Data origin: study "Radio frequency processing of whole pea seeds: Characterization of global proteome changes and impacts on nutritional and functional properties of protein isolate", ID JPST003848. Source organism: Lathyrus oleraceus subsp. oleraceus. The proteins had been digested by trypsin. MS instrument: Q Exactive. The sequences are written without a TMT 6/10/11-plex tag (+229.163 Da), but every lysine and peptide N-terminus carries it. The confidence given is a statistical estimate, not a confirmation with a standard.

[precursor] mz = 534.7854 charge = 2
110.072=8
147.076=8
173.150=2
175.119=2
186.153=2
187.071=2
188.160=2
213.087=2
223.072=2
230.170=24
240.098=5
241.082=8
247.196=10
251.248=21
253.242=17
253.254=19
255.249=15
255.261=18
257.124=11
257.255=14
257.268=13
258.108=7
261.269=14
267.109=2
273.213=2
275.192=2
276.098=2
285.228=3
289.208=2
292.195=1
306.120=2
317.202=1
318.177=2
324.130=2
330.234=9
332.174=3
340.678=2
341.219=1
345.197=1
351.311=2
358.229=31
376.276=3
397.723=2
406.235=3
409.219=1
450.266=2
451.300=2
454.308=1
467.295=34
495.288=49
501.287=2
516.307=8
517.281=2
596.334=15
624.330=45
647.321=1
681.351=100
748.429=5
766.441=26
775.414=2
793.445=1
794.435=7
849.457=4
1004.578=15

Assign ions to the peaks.
147.076,y1
358.229,b1
495.288,b2
624.330,b3
681.351,b4
794.435,b5
397.723,b5^2
257.124,y2-H2O
258.108,y2-NH3
332.174,b4-H2O^2
330.234,a1
467.295,a2
596.334,a3
766.441,a5
187.071,int(EG)
267.109,int(HE)
306.120,int(HEG-H2O)
324.130,int(HEG)
110.072,imm. H
230.170,intact tag

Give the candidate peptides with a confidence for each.
QHEGLQQ (confidence 0.95)